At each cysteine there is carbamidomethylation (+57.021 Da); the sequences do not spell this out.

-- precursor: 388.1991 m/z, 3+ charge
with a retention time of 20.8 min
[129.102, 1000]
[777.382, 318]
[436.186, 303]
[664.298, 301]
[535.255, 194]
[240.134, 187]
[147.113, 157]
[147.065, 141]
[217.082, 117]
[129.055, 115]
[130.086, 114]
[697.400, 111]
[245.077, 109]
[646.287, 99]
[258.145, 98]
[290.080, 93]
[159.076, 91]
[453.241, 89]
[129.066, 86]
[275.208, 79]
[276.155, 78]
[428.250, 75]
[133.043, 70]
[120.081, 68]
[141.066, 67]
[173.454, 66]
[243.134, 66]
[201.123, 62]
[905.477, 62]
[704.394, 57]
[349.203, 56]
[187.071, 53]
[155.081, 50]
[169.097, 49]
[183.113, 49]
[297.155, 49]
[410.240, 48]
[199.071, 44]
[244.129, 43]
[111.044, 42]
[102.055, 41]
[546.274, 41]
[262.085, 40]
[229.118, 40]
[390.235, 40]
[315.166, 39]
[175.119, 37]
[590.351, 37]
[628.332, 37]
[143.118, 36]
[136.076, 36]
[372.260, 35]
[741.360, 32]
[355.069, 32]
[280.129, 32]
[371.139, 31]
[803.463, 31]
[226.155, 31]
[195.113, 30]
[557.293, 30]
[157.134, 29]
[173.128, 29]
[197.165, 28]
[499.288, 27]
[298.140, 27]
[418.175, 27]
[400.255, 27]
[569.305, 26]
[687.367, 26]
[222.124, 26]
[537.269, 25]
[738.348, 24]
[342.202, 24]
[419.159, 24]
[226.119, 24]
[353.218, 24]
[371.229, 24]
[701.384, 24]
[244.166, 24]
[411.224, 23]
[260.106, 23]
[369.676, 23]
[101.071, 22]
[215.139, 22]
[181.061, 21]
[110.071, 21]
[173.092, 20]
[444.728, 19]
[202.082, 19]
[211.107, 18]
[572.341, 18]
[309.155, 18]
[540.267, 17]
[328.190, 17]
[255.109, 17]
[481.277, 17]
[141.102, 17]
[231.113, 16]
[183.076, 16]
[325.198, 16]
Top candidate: AGEKIEVCEK
Probability correct: 0.99
Monoisotopic mass: 1161.5700 Da | Precursor mass error: +4.7 ppm | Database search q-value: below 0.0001 | Source protein: Small ribosomal subunit protein uS4 (rpsD, A0AA86E0M6) | Precursor neutral mass: 1161.575 Da
Annotated peaks: y1 (147.113), y2 (276.155), y3 (436.186), y4 (535.255), y5 (664.298), y6 (777.382), y7 (905.477), y7++ (453.241), y9++ (546.274), b2 (129.066), b5 (499.288), b6 (628.332), y1-H2O (129.102), y1-NH3 (130.086), y2-H2O (258.145), y3-H2O (418.175), y3-NH3 (419.159), y5-H2O (646.287), y7-NH3++ (444.728), y9-H2O++ (537.269), b5-H2O (481.277), a2 (101.071), internal-GEK-H2O (297.155), internal-GEK (315.166), internal-IEV (342.202), internal-EKI-H2O (353.218), internal-EKI (371.229), internal-GEKI (428.250), immonium E (102.055), immonium C(cam) (133.043)

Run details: The study covers Sulfurospirillum multivorans and Sulfurospirillum cavolei NBRC 109482. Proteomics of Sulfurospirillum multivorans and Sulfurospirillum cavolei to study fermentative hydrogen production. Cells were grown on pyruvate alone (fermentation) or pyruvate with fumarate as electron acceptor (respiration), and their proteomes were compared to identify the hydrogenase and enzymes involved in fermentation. Recorded for this sample: material: cells; extract: crude extract, short SDS gel cleanup. The proteins were cleaved with trypsin. How were the spectra acquired? On Orbitrap Fusion, using HCD.